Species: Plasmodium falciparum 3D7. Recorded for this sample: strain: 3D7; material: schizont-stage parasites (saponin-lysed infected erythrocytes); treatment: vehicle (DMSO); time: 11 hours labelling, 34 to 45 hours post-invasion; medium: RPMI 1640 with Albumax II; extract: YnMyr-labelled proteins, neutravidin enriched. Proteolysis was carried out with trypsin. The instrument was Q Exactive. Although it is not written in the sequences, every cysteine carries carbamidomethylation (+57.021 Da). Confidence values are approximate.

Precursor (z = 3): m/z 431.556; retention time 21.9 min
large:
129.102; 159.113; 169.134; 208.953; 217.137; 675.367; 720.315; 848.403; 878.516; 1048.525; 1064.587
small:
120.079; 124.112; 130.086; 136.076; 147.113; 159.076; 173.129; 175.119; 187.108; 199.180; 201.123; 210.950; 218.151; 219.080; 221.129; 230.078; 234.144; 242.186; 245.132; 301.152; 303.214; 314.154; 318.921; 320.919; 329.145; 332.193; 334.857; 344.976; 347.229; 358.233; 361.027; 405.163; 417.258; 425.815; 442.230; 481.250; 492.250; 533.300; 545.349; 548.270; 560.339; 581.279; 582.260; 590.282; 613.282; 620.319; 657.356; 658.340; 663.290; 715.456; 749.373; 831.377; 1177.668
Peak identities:
y1 +K	147.113
y2 +A	218.151
y3 +N	332.193
y5 +SE	548.270
y6 +D	663.290
y7 +G	720.315
y8 +K	848.403
y9++ +L	481.250
y10 +S	1048.525
y11++ +M	590.282
b2 +LM	245.132
y1-H2O	129.102
y1-NH3	130.086
y2-NH3	201.123
y8-NH3	831.377
y11-H2O++	581.279
b3-H2O	314.154
a2	217.137
internal KGD	301.152
Assignment: LMSLKGDSENAK
Conf.: 99%
Not ruled out: -
Molecular formula: C53H93N15O20S | Calculated mass: 1291.6442 Da | Cleavages seen: 10 of 11 | From protein: Multidrug resistance protein 1 (PF3D7_0523000, Q7K6A5)